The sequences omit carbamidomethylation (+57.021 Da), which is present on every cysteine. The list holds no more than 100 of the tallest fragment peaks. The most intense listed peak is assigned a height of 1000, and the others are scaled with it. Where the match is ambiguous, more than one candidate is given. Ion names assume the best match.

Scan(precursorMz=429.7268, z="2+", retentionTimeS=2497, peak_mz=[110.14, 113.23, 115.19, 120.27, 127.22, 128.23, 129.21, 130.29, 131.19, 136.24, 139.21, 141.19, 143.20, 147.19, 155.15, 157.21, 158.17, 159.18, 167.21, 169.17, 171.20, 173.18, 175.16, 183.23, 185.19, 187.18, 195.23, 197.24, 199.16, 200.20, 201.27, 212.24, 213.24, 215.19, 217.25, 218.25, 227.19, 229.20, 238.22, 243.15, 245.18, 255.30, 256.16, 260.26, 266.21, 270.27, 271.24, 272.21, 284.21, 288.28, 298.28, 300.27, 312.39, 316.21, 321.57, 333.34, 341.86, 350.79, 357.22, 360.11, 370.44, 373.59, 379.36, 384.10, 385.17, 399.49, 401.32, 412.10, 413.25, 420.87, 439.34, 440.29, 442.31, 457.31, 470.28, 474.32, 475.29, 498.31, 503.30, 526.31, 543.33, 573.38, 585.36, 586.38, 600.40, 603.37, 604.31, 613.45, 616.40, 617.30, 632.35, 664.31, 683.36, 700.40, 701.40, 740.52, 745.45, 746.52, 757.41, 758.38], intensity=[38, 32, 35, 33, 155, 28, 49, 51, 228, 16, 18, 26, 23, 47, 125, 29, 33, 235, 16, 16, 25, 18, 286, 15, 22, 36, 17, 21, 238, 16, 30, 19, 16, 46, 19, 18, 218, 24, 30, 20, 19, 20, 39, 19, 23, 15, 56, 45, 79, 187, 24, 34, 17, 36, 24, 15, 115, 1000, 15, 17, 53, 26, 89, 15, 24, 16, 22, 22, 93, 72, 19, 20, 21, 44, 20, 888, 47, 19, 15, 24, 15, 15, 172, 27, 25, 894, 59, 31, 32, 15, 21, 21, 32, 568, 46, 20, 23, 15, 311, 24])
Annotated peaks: 175.16 -> y1 | 288.28 -> y2 | 474.32 -> y3 | 603.37 -> y4 | 700.40 -> y5 | 350.79 -> y5(2+) | 757.41 -> y6 | 379.36 -> y6(2+) | 256.16 -> b3 | 385.17 -> b4 | 158.17 -> y1-NH3 | 271.24 -> y2-NH3 | 457.31 -> y3-NH3 | 585.36 -> y4-H2O | 683.36 -> y5-NH3 | 341.86 -> y5-H2O(2+) | 141.19 -> b2-H2O | 238.22 -> b3-H2O | 131.19 -> a2 | 475.29 -> y3 M+1 | 604.31 -> y4 M+1 | 701.40 -> y5 M+1 | 758.38 -> y6 M+1
ID: TGPEWIR (prob. 0.99)
Calculated monoisotopic mass: 857.4396 Da
Mass error: -0.6 ppm
Explained intensity: 64%
Observed mass: 857.439 Da

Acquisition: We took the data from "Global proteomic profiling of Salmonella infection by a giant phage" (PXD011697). The sample material stems from Salmonella phage SPN3US. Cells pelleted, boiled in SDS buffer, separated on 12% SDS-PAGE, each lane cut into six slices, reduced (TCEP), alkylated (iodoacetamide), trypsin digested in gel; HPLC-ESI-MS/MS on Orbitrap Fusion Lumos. Sample details: material: cells; medium: M9CA medium with glucose. Proteolytic enzyme: trypsin. The experiment used Orbitrap Fusion Lumos as its mass spectrometer. The fragment scans are low resolution (about ±0.5 m/z).